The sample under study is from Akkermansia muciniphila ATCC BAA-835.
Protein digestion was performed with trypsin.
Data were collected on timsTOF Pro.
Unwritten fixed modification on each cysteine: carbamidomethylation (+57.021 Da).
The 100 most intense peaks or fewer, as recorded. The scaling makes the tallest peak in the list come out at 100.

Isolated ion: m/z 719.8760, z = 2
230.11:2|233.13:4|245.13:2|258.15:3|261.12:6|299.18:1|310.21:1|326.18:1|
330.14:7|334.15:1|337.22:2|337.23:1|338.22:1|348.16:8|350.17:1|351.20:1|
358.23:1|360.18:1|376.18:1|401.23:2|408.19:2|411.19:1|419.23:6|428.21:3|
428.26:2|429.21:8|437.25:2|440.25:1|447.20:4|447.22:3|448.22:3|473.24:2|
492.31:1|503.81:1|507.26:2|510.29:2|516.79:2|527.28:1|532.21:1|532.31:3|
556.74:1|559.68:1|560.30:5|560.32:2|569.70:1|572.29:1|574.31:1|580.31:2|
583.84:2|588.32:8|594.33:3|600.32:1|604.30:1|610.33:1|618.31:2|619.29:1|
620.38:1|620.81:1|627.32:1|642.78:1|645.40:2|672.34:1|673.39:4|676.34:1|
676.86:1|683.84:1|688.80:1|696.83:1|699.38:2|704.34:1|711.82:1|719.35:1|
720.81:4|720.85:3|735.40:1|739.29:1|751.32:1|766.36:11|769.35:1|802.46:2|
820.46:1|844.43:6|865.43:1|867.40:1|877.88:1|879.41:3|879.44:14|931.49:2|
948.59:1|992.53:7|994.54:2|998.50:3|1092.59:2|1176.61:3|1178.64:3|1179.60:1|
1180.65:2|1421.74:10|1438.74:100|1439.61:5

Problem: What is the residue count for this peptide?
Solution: Residues: 12.

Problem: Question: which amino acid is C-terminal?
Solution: The residue is lysine (K).

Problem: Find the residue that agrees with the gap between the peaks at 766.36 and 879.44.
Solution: A difference of 113.08 is observed; it matches leucine or isoleucine (L/I), residue mass 113.08.

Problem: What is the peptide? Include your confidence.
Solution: PYSVILFDEVEK (99%)

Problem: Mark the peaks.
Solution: {"233.13": "a2", "258.15": "y2-H2O", "261.12": "b2", "330.14": "b3-H2O", "348.16": "b3", "350.17": "YSV internal", "376.18": "LFD internal", "419.23": "a4", "429.21": "b4-H2O", "447.22": "b4", "532.31": "a5", "560.30": "b5", "619.29": "y5", "645.40": "a6", "673.39": "b6", "766.36": "y6", "802.46": "b7-H2O", "820.46": "b7", "879.44": "y7", "992.53": "y8", "1178.64": "y10", "1438.74": "prec"}

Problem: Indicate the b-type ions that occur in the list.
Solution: b2, b3, b4, b5, b6 and b7.

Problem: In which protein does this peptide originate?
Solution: ATPase AAA-2 domain protein (Amuc_0059, B2ULB6), residues 639 to 650.

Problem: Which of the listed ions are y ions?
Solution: y5, y6, y7, y8 and y10.

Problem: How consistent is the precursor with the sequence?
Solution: Referenced to the computed m/z of 719.8769, the error is -1.2 ppm.